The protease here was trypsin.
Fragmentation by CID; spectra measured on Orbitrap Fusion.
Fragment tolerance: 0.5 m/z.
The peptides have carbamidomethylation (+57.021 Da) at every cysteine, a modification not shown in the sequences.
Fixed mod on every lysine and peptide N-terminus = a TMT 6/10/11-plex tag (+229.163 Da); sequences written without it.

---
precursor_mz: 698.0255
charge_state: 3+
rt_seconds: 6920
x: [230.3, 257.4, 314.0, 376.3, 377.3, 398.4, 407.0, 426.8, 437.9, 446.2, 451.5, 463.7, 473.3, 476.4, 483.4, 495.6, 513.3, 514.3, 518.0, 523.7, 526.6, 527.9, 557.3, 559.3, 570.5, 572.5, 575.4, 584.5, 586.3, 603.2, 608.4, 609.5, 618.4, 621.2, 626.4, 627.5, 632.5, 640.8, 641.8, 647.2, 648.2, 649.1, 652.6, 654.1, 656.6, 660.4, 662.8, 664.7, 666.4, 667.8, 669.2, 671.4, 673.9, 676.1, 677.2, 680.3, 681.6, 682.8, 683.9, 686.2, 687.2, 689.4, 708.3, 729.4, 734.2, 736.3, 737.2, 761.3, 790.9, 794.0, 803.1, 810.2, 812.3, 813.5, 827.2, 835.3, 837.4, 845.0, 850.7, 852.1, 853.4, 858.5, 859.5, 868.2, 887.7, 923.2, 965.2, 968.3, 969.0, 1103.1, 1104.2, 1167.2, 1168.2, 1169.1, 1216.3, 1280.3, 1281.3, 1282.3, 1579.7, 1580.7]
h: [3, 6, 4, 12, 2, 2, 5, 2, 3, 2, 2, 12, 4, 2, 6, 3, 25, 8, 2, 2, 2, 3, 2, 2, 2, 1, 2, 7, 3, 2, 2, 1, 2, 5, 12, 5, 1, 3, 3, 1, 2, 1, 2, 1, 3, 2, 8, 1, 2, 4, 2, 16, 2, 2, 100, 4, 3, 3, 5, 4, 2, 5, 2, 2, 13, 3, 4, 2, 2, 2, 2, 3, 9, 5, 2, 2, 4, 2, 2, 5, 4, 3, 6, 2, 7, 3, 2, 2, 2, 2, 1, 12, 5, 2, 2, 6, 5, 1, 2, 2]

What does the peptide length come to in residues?
A total of 13 residues.

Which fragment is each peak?
376.3 y1 +K, 513.3 y2 +H, 626.4 y3 +L, 812.3 y4 +W, 463.7 y5^2 +I, 736.3 y10^2, 621.2 b3 +EM[Oxidation]D, 852.1 b5 +AC, 1167.2 b8 +LSD, 1280.3 b9 +I, 640.8 b9^2, 734.2 b10^2 +W, 377.3 y1 M+1, 514.3 y2 M+1, 627.5 y3 M+1, 1168.2 b8 M+1, 1281.3 b9 M+1

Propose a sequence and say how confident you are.
EM[Oxidation]DACLSDIWLHK
P(correct): 0.99